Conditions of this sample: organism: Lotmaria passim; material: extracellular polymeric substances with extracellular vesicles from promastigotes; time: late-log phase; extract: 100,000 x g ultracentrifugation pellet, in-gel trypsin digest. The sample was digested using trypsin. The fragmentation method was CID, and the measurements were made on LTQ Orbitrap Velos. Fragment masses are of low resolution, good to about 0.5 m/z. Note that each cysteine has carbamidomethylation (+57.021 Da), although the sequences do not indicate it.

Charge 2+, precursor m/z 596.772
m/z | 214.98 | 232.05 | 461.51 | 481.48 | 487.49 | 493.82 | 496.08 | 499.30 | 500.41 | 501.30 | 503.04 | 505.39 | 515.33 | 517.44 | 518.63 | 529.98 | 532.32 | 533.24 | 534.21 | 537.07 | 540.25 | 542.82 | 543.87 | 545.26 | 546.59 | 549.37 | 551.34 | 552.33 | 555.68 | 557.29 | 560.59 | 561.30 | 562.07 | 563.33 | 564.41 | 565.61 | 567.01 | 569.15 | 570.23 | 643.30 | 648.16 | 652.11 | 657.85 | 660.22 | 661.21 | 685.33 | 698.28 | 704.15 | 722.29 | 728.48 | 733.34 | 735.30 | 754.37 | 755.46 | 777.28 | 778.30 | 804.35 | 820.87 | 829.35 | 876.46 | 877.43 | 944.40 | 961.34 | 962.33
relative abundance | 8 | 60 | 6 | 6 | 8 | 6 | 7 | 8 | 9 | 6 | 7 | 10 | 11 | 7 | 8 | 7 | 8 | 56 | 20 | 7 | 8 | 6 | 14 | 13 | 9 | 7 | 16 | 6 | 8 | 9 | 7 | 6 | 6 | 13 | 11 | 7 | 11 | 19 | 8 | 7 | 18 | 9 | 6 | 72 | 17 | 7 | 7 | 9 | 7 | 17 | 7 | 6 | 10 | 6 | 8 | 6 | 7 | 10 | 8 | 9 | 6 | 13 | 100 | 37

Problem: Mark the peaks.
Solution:
ion	m/z
y2	232.05
y5	533.24
y6	648.16
y7	777.28
y8	876.46
b4	545.26
b5	660.22
b8	961.34
b5-NH3	643.30
b7-NH3	829.35
b8-NH3	944.40
y5+i	534.21
b5+i	661.21
y8+i	877.43
b8+i	962.33

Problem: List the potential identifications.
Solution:
- CRVEDSVDGR (confident, 99%)